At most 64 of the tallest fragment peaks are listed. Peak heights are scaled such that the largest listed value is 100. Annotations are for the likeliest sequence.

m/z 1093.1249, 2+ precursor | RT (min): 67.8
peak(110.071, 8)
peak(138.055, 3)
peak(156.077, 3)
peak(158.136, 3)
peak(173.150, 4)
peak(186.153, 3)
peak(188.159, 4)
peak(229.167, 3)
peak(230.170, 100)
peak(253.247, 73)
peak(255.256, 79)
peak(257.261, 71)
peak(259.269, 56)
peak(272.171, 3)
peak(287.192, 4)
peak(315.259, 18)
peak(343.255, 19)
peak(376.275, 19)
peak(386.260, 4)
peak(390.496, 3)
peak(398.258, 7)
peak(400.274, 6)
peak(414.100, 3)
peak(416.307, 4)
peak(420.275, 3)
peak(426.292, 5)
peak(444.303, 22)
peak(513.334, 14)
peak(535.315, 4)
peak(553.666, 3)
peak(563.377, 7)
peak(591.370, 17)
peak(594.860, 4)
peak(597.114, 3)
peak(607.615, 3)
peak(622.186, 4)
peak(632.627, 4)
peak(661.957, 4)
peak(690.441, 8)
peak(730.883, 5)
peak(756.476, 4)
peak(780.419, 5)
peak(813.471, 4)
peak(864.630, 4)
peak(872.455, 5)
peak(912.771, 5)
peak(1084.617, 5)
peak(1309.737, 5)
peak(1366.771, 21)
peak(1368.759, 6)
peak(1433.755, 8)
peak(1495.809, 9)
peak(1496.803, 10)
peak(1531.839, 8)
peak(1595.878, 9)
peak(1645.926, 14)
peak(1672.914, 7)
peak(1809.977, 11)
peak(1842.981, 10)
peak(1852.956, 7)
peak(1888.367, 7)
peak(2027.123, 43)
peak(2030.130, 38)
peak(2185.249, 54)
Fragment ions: none
Best match: no reliable match
Neutral mass: 2184.235 Da

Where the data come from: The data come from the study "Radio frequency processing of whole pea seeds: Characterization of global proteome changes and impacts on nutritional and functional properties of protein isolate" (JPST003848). In terms of species, the sample is from Lathyrus oleraceus subsp. oleraceus. Experimental condition: material: seed protein isolate. Enzyme: trypsin. Acquisition was done on Q Exactive.